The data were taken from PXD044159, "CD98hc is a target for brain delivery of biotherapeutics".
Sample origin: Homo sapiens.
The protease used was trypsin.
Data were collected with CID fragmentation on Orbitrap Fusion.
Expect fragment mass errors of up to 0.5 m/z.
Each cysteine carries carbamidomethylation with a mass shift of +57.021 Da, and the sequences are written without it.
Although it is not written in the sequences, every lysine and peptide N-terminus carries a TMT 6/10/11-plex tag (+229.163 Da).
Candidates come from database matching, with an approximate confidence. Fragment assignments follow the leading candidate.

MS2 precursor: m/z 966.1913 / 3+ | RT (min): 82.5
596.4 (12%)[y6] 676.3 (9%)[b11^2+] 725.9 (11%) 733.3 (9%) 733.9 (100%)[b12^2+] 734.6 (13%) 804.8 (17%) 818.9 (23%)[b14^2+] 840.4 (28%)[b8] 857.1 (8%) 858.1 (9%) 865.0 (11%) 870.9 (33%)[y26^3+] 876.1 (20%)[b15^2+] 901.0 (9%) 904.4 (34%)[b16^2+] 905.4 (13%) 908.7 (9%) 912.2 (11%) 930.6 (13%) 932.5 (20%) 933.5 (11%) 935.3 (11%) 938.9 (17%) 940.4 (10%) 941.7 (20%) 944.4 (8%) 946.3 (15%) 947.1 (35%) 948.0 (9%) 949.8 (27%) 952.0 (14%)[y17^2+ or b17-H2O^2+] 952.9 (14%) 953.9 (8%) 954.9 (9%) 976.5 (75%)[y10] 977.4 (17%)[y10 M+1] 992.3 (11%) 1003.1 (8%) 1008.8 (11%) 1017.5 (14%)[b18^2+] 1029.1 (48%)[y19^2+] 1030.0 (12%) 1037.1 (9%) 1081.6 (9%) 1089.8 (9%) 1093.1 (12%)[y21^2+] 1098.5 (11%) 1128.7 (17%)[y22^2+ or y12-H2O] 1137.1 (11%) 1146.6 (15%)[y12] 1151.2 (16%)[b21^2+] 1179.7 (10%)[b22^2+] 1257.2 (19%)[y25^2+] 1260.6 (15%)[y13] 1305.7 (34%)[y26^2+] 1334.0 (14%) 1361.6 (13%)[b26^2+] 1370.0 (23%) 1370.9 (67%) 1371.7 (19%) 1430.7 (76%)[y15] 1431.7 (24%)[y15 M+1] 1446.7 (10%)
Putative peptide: GPP[Oxidation]GSAGAPGKDGLNGLP[Oxidation]GPIGPP[Oxidation]GPR [60%]
Precursor neutral mass: 2895.552 Da